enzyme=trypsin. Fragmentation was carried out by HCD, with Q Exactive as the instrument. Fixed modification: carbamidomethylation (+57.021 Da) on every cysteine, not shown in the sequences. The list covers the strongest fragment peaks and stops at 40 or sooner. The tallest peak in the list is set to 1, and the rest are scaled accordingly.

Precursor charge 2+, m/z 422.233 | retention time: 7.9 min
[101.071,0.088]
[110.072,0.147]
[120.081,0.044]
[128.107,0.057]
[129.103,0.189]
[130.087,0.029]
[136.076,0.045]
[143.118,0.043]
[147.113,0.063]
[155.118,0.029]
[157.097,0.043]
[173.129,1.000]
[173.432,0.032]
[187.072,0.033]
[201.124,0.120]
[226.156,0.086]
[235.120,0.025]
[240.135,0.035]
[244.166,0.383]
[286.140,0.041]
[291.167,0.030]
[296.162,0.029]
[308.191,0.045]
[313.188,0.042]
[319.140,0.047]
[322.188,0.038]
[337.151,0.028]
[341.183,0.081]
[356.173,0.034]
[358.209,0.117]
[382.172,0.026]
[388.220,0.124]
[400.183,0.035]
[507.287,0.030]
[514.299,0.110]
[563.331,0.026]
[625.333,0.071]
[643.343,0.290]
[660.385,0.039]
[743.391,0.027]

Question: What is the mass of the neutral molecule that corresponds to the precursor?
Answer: 842.451 Da, calculated as (m/z − 1.00728) × 2.

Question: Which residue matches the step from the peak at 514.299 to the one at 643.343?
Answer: The residue mass of glutamate (E) is 129.043, which matches the gap of 129.044.

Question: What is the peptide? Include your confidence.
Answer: TVEGVNPK 0.99

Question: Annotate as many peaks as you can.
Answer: 173.13 a_2 | 244.17 y_2 | 643.34 y_6 | 129.10 y_1-H2O | 201.12 b_2 | 358.21 y_3 | 514.30 y_5 | 226.16 y_2-H2O | 341.18 y_3-NH3 | 625.33 y_6-H2O | 147.11 y_1 | 157.10 internal GV | 286.14 internal VEG | 400.18 internal EGVN | 187.07 internal EG | 130.09 y_1-NH3

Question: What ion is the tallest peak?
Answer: The signal at m/z 173.129 is annotated a_2: the first 2 residues (TV), charge 1+, minus CO.

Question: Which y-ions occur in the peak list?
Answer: y1, y2, y3, y5 and y6.

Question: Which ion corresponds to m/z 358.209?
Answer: Peak at m/z 358.209, assigned y_3: the last 3 residues (NPK), charge 1+.